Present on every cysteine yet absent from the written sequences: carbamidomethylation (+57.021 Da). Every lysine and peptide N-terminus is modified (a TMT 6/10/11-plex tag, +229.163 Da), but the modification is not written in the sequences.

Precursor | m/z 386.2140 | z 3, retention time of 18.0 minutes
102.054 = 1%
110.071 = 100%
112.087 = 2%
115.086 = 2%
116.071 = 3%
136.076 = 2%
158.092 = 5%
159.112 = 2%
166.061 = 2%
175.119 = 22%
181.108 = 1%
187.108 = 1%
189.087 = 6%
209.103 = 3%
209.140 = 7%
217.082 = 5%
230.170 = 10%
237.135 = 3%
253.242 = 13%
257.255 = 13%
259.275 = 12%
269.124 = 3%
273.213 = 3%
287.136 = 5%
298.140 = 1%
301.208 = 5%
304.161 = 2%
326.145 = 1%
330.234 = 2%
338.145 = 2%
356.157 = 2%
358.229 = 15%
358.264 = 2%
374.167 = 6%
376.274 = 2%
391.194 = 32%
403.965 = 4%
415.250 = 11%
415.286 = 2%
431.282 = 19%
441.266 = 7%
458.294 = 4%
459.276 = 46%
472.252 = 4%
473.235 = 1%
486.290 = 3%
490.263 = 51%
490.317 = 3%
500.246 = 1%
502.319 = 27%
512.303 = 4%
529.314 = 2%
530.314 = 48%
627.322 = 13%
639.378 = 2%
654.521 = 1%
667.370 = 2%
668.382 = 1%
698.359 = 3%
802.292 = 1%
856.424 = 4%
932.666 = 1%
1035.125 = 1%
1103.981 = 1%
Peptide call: AGTAHVSER
ID confidence: high
Modifications: only the fixed ones | Error: +0.2 ppm | Explained intensity: 83% | Cleavages seen: 8 of 8 | Protein: LIM zinc-binding domain-containing protein (MGAL_10B005440, A0A8B6GV25) | Protein positions: 241-249
Labelled peaks: 175.12 = y1; 304.16 = y2; 391.19 = y3; 490.26 = y4; 627.32 = y5; 698.36 = y6; 856.42 = y8; 301.21 = b1; 358.23 = b2; 459.28 = b3; 530.31 = b4; 667.37 = b5; 158.09 = y1-NH3; 287.14 = y2-NH3; 374.17 = y3-NH3; 472.25 = y4-H2O; 473.24 = y4-NH3; 441.27 = b3-H2O; 512.30 = b4-H2O; 273.21 = a1; 330.23 = a2; 431.28 = a3; 502.32 = a4; 639.38 = a5; 159.11 = int. VS-CO; 181.11 = int. AH-CO; 187.11 = int. VS; 189.09 = int. SE-CO; 209.10 = int. AH; 209.14 = int. HV-CO; 217.08 = int. SE; 237.14 = int. HV; 102.05 = imm. E; 110.07 = imm. H; 112.09 = imm. R-NH3; 230.17 = whole tag

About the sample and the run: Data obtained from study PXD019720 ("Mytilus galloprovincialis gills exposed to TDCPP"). The material is from Mytilus galloprovincialis. Digestion enzyme: trypsin. MS instrument: LTQ Orbitrap Elite.